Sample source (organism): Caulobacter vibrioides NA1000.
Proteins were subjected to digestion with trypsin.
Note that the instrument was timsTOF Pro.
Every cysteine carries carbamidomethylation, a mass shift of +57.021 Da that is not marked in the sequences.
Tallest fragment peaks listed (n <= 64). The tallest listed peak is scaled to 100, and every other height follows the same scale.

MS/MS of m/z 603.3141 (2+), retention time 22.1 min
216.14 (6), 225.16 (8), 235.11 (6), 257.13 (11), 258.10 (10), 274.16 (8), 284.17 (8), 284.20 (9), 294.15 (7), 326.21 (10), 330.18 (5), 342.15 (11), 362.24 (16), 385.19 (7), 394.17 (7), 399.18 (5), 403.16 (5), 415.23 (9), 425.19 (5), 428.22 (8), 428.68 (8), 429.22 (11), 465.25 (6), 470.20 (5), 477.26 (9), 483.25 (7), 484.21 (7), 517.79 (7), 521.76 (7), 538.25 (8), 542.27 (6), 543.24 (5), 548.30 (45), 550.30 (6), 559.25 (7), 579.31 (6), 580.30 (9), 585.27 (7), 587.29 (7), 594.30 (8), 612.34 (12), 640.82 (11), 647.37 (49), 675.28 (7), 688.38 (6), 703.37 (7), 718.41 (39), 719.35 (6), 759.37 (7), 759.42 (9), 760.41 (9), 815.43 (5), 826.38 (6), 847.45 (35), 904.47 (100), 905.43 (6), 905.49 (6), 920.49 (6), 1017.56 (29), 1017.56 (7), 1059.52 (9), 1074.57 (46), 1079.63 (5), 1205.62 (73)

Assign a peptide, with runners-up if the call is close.
- MGIGEAVADSKK	0.99

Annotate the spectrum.
216.14 int. SK; 362.24 y3; 415.23 y8-H2O²⁺; 470.20 b5-H2O; 477.26 y4; 548.30 y5; 559.25 b6; 594.30 parent-H2O²⁺; 647.37 y6; 718.41 y7; 826.38 b9-H2O; 847.45 y8; 904.47 y9; 1017.56 y10; 1059.52 b11; 1074.57 y11; 1205.62 parent